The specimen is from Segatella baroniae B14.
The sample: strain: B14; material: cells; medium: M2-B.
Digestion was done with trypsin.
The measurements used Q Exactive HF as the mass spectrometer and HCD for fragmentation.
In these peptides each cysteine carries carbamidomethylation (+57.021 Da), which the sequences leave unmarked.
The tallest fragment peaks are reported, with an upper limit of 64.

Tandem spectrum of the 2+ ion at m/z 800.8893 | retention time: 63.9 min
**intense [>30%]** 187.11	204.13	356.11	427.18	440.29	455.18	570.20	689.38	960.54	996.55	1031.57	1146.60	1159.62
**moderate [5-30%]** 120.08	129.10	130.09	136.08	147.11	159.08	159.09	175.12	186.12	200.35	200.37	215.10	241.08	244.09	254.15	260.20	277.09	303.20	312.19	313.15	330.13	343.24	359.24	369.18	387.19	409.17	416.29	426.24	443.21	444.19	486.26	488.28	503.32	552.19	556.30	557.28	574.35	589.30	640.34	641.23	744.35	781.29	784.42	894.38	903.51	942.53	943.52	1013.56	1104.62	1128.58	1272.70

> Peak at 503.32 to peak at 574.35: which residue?
Delta = 71.03; match: alanine (A) (residue mass 71.04).

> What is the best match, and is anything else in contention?
  (pyro)-QEDVDAGTIDASLVGK - 0.99

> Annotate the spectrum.
427.18 [a4]; 960.54 [y10]; 356.11 [b3]; 455.18 [b4]; 204.13 [y2]; 570.20 [b5]; 1146.60 [y12]; 689.38 [y7]; 187.11 [y2-NH3]; 1031.57 [y11]; 303.20 [y3]; 330.13 [int DVD]; 129.10 [y1-H2O]; 147.11 [y1]; 574.35 [y6]; 503.32 [y5]; 903.51 [y9]; 241.08 [b2]; 215.10 [int DV]; 641.23 [b6]; 1128.58 [y12-H2O]; 130.09 [y1-NH3]; 942.53 [y10-H2O]; 387.19 [int GTID]; 1013.56 [y11-H2O]; 894.38 [b9-H2O]; 244.09 [int DAG]; 552.19 [b5-H2O]; 186.12 [y2-H2O]; 159.08 [int GT]

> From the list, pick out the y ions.
y1, y2, y3, y5, y6, y7, y9, y10, y11 and y12.

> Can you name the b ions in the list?
b2, b3, b4, b5 and b6.

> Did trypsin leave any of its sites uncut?
Zero missed sites.